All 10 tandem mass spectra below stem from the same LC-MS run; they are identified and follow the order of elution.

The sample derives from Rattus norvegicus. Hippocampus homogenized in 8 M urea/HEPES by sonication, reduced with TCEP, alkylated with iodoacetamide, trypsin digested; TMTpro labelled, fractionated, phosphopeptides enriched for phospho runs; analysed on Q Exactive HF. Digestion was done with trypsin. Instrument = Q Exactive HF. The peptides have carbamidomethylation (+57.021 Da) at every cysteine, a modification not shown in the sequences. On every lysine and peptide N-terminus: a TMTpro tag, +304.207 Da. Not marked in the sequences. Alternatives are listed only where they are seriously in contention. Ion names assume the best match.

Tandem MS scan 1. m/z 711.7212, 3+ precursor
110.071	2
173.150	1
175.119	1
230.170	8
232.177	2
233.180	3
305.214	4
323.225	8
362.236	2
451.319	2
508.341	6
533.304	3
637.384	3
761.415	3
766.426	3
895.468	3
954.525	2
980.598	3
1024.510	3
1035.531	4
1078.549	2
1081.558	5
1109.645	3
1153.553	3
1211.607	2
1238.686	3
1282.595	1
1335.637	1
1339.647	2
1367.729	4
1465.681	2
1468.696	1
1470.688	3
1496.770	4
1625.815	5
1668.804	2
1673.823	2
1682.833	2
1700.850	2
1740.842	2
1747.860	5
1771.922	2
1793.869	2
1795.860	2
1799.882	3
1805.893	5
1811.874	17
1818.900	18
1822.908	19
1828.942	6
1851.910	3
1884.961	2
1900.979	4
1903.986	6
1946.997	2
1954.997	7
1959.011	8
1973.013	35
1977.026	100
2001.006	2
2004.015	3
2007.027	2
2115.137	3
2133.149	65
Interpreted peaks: 2133.149 precursor, 508.341 y2, 1625.815 b9, 305.214 whole tag, 1367.729 b7, 1496.770 b8, 766.426 y4, 895.468 y5, 1153.553 y7, 1109.645 b5, 637.384 y3, 1024.510 y6, 1238.686 b6, 980.598 b4, 1682.833 b10, 451.319 y1, 362.236 b1, 1771.922 y10, 1282.595 y8
Best candidate: GGKEEEEEEGK
Chance of being right: 0.90
From protein: Secretogranin-1 (Chgb, O35314); Precursor neutral mass: 2132.142 Da

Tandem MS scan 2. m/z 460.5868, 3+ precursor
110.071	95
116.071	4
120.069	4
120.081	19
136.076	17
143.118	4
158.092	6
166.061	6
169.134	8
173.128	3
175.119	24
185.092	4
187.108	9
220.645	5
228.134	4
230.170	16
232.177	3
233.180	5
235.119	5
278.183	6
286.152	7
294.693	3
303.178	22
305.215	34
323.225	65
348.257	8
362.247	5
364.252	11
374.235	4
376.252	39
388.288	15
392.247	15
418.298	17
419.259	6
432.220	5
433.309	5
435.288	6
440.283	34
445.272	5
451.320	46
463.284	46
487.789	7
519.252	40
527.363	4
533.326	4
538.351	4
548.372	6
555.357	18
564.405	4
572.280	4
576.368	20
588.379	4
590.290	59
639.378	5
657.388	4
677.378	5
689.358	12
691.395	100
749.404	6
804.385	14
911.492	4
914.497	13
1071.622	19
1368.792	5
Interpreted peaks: 691.395 b4, 590.290 y5, 463.284 b2, 519.252 y4, 305.215 whole tag, 175.119 y1, 303.178 y2, 576.368 b3, 392.247 b1, 804.385 y7, 689.358 y6, 364.252 a1, 286.152 y2-NH3, 548.372 a3, 158.092 y1-NH3, 435.288 a2, 432.220 y3, 445.272 b2-H2O, 572.280 y5-H2O
Best candidate: SALDVASEQR
Chance of being right: 0.99
From protein: SET binding factor 1 (Sbf1, M0RAP5); Precursor neutral mass: 1378.739 Da

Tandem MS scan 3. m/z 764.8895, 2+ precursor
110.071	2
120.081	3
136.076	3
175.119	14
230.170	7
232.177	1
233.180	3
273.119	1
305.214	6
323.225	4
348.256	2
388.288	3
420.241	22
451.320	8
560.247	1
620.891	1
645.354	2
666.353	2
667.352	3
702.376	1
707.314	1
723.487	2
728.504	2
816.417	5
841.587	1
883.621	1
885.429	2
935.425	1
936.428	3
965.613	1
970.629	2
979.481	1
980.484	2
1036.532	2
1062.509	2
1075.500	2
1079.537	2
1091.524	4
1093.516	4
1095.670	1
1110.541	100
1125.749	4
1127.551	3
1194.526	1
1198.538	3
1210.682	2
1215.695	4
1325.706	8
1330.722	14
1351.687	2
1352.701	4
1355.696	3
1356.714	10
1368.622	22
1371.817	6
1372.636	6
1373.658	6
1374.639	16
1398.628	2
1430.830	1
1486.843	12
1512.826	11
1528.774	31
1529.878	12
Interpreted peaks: 1528.774 precursor, 420.241 b1, 175.119 y1, 305.214 whole tag, 816.417 b5, 1091.524 y9-H2O, 136.076 Imm-Y, 120.081 Imm-F, 645.354 b3, 273.119 y2-NH3, 979.481 b6, 702.376 b4
Best candidate: DPQGNYFIDR
Chance of being right: 0.90
From protein: Potassium channel tetramerization domain containing 6 (Kctd6, A0ABK0LS13); Precursor neutral mass: 1527.764 Da

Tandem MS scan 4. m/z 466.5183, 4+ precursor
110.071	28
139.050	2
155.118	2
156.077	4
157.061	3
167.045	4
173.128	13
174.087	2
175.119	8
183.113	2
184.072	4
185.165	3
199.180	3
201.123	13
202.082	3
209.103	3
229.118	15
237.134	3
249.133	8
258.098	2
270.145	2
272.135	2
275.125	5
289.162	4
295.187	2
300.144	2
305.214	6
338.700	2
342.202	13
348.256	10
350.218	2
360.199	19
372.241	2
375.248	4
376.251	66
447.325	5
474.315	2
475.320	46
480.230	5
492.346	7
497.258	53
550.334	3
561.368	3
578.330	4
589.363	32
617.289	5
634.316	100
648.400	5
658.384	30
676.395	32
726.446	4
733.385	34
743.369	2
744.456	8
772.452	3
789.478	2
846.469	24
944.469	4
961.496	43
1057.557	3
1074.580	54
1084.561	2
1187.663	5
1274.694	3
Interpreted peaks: 634.316 y5, 376.251 b1, 1074.580 y9, 497.258 y4, 475.320 b2, 961.496 y8, 733.385 y6, 589.363 b3, 676.395 b4, 658.384 b4-H2O, 110.071 Imm-H, 846.469 y7, 360.199 y3, 229.118 internal LD, 342.202 internal ILD, 201.123 internal SI, 173.128 internal SI-CO, 348.256 a1, 175.119 y1, 249.133 y4(2+), 305.214 whole tag, 617.289 y5-NH3, 648.400 a4, 480.230 y4-NH3, 275.125 internal HH, 447.325 a2, 1187.663 y10, 184.072 internal NS-H2O, 289.162 y2, 944.469 y8-NH3, 1274.694 y11, 772.452 b5-NH3, 202.082 internal NS, 237.134 internal VH, 209.103 internal HA, 1057.557 y9-NH3, 561.368 a3, 350.218 internal LVH, 789.478 b5, 174.087 internal NS-CO, 183.113 internal SI-H2O, 272.135 y2-NH3
Best candidate: AVNSILDLVHHANR
Chance of being right: 0.99
Precursor neutral mass: 1862.044 Da

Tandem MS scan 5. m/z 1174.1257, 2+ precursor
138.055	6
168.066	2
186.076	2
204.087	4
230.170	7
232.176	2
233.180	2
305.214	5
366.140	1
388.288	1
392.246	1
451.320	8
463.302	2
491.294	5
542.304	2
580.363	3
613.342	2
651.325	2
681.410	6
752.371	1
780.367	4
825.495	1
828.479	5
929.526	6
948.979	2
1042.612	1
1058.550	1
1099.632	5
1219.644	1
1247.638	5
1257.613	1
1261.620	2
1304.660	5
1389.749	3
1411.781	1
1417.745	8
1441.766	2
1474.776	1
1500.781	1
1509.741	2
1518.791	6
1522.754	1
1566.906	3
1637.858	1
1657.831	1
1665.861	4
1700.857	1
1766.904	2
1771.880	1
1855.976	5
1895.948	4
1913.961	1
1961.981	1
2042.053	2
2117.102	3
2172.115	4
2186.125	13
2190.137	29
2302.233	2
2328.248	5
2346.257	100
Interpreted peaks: 305.214 whole tag, 542.304 y5, 613.342 y6, 1441.766 y14, 1657.831 y16, 825.495 y8, 1771.880 y17, 1522.754 b12, 392.246 b1
Best candidate: SALNSESASELELVAPAQAR
Chance of being right: 0.90
Precursor neutral mass: 2346.237 Da

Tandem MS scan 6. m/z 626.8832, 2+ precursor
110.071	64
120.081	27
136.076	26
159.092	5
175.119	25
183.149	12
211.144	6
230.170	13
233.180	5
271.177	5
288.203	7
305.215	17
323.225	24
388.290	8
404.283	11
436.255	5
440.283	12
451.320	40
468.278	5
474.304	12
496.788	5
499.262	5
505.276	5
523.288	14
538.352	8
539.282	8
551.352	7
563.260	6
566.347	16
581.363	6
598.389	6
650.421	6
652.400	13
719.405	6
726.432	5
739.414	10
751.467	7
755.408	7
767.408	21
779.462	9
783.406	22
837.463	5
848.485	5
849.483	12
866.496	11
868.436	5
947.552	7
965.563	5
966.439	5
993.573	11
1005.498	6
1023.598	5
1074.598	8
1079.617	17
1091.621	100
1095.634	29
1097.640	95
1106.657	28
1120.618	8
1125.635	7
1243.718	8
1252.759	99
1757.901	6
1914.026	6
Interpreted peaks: 1252.759 precursor, 120.081 Imm-F, 175.119 y1, 305.215 whole tag, 474.304 y4, 849.483 y7, 404.283 b1, 866.496 b5, 779.462 b4, 751.467 a4, 947.552 b6-H2O, 551.352 b2, 288.203 y2, 650.421 b3, 848.485 b5-H2O, 965.563 b6, 271.177 y2-NH3
Best candidate: VFVESVLR
Chance of being right: 0.90
Precursor neutral mass: 1251.752 Da

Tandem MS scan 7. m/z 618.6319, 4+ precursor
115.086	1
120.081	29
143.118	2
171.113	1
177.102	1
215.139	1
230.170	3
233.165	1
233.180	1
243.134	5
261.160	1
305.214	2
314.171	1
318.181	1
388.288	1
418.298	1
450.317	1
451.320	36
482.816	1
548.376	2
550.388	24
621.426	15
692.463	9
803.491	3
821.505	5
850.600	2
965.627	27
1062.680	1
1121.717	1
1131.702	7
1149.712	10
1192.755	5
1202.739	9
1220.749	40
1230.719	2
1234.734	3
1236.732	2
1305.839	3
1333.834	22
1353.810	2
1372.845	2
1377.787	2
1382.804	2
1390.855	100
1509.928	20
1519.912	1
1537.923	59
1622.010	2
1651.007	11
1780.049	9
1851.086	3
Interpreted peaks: 1390.855 b8, 1537.923 b9, 1220.749 b6, 451.320 y1, 120.081 Imm-F, 965.627 b3, 550.388 y2, 1333.834 b7, 1509.928 a9, 621.426 y3, 1651.007 b10, 1149.712 b5, 1780.049 b11, 692.463 y4, 1202.739 b6-H2O, 1131.702 b5-H2O, 821.505 y5, 1192.755 a6, 243.134 internal LE, 1305.839 a7, 1234.734 y9-NH3, 803.491 y5-H2O, 1851.086 b12, 1372.845 b8-H2O, 850.600 b2, 305.214 whole tag, 143.118 internal LG-CO, 233.165 internal FL-CO, 1519.912 b9-H2O, 314.171 internal LEA, 418.298 b1, 318.181 internal LGF, 215.139 internal LE-CO, 1121.717 a5, 261.160 internal FL, 1062.680 b4, 171.113 internal LG
Best candidate: LKDPSALGFLEAAVK
Chance of being right: 0.99
From protein: Synaptotagmin-6 (Syt6, Q62746); Precursor neutral mass: 2470.498 Da

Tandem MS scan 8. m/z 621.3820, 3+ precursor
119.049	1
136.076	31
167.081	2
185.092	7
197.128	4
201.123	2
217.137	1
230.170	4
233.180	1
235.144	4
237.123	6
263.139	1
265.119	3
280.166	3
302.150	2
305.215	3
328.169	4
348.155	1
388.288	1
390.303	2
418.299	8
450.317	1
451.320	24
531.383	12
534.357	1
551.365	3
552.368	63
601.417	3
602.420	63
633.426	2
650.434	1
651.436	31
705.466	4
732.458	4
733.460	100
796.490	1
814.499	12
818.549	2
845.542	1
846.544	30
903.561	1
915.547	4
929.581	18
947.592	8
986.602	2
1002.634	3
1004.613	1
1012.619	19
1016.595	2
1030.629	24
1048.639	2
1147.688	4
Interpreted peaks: 733.460 b4, 552.368 y2, 602.420 b3, 136.076 Imm-Y, 651.436 y3, 846.544 b5, 1030.629 b7-H2O, 451.320 y1, 929.581 b6-H2O, 531.383 b2, 814.499 y4, 947.592 b6, 418.299 b1, 237.123 internal TY-CO, 915.547 y5, 235.144 internal YV-CO, 705.466 a4, 305.215 whole tag, 265.119 internal TY, 390.303 a1, 633.426 y3-H2O, 1016.595 y6, 1048.639 b7, 818.549 a5, 201.123 internal VT, 534.357 y2-H2O, 263.139 internal YV, 796.490 y4-H2O
Best candidate: LLAMLTTYVTK
Chance of being right: 0.99
Precursor neutral mass: 1861.124 Da

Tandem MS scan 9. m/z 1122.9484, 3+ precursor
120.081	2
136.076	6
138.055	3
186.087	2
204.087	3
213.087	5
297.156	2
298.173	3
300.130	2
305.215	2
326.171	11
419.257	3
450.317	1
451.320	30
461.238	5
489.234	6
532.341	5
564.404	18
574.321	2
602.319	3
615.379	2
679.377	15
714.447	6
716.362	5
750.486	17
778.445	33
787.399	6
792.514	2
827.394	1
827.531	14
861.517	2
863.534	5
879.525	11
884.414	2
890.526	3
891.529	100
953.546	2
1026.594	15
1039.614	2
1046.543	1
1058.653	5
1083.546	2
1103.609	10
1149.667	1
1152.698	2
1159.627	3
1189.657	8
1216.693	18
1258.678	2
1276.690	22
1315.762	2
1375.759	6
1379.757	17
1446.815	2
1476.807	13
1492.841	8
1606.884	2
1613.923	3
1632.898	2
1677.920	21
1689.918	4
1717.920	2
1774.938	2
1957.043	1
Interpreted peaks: 891.529 b5, 778.445 b4, 451.320 y1, 1276.690 y7, 1677.920 b12, 564.404 y2, 1216.693 b8, 750.486 y3, 1379.757 b9, 1026.594 y5, 679.377 b3, 827.531 b5-CH4SO, 1476.807 y9, 879.525 y4, 326.171 internal IPD, 1103.609 b7, 1492.841 b10, 1189.657 y6, 489.234 internal PDLY, 1375.759 y8, 136.076 Imm-Y, 714.447 b4-CH4SO, 213.087 internal PD, 716.362 internal PDLYLN, 863.534 a5, 532.341 b2, 1689.918 y12, 602.319 internal PDLYL, 1613.923 b12-CH4SO, 419.257 b1, 1606.884 b11, 120.081 Imm-F, 1315.762 b9-CH4SO, 1039.614 b7-CH4SO, 1774.938 b14-NH3, 186.087 internal NA, 861.517 y4-H2O, 300.130 internal NAGG, 305.215 whole tag, 1152.698 b8-CH4SO, 615.379 b3-CH4SO, 1258.678 y7-H2O, 1717.920 b13-NH3, 1632.898 y11
Best candidate: NIM(ox)VIPDLYLNAGGVTVSYFEWLK
Chance of being right: 0.99
From protein: Glutamate dehydrogenase 1, mitochondrial (Glud1, P10860); Precursor neutral mass: 3365.823 Da

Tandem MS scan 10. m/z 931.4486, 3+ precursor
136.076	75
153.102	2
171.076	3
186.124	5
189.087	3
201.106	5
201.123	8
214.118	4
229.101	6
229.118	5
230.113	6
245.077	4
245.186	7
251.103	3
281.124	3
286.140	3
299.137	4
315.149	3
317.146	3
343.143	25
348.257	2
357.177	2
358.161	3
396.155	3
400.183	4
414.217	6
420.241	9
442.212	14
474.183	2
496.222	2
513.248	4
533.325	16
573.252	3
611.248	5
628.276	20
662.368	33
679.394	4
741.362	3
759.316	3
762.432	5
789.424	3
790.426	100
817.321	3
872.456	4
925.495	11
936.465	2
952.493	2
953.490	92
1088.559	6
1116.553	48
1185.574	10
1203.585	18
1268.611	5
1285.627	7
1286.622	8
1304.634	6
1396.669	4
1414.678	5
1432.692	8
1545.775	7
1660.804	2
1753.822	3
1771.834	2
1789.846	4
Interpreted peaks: 790.426 b4, 953.490 b5, 136.076 Imm-Y, 1116.553 b6, 662.368 b3, 343.143 internal PMN, 628.276 internal PMNVAD, 1203.585 b7, 533.325 b2, 442.212 internal PMNV, 925.495 a5, 1185.574 b7-H2O, 420.241 b1, 201.123 internal ID-CO, 1286.622 b8-H2O, 1432.692 b9, 1545.775 b10, 245.186 y2, 229.101 internal MP, 1088.559 a6, 1304.634 b8, 230.113 internal TQ, 186.124 internal NV-CO, 229.118 internal ID, 762.432 a4, 1414.678 b9-H2O, 201.106 internal MP-CO, 299.137 internal STQ-H2O, 513.248 internal PMNVA, 872.456 y8, 1789.846 b12, 214.118 internal NV, 245.077 internal DE, 400.183 internal NVAD, 1396.669 precursor(2+), 286.140 internal VAD, 317.146 internal STQ, 171.076 internal ST-H2O, 189.087 internal ST, 251.103 internal YS, 358.161 internal IDE, 474.183 internal MPMN, 357.177 internal QID, 936.465 b5-NH3, 1771.834 b12-H2O, 1660.804 b11
Best candidate: DIEQYYSTQIDEMPMNVADLI
Chance of being right: 0.99
From protein: Eukaryotic initiation factor 4A-III (Eif4a3, Q3B8Q2); Precursor neutral mass: 2791.324 Da